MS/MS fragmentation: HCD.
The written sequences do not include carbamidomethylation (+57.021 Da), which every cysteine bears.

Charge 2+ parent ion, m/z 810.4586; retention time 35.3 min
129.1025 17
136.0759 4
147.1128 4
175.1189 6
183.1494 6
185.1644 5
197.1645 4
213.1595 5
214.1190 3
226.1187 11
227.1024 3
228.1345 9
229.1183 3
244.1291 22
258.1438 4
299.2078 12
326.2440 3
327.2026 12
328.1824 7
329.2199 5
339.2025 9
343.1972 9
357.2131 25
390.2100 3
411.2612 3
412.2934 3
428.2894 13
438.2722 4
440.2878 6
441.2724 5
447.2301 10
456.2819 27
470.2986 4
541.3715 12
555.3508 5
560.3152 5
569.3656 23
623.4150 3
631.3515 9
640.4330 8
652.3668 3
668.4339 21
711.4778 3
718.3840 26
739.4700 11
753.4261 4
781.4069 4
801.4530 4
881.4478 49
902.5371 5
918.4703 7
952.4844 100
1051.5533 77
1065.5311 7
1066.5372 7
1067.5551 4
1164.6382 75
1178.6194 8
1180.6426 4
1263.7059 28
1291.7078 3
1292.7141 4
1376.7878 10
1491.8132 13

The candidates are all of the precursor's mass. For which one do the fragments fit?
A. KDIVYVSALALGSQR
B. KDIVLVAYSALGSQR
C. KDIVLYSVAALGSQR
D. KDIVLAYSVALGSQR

Answer: B

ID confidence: almost certain, 99%
Ion assignments: 952.4844 is y9 | 1051.5533 is y10 | 1164.6382 is y11 | 881.4478 is y8 | 1263.7059 is y12 | 456.2819 is b4 | 718.3840 is y7 | 357.2131 is b3 | 569.3656 is b5 | 244.1291 is b2 | 668.4339 is b6 | 1491.8132 is y14 | 428.2894 is a4 | 541.3715 is a5 | 739.4700 is b7 | 226.1187 is b2-H2O | 447.2301 is y4 | 1376.7878 is y13 | 631.3515 is y6 | 339.2025 is b3-H2O | 175.1189 is y1 | 441.2724 is internal DIVL | 560.3152 is y5 | 213.1595 is internal IV | 902.5371 is b8 | 329.2199 is a3 | 185.1644 is internal IV-CO | 258.1438 is internal LGS | 438.2722 is b4-H2O | 136.0759 is Imm-Y | 801.4530 is p-H2O++ | 326.2440 is internal IVL | 711.4778 is a7 | 229.1183 is internal DI | 390.2100 is y3 | 227.1024 is b2-NH3